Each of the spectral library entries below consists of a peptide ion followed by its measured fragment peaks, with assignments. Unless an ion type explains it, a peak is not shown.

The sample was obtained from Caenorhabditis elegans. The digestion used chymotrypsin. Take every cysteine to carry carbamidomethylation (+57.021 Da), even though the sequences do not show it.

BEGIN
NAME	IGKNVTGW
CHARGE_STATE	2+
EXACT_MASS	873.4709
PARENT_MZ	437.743
mz  Int.  assignment
159.092  58  imm(W)
171.113  9  b2
187.087  8  y1-H2O
205.097  100  y1
244.108  15  y2-H2O
262.119  61  y2
363.167  10  y3
413.251  19  b4
484.325  12  a5
512.320  10  b5
761.394  28  y7
END
Chance of being right: 99%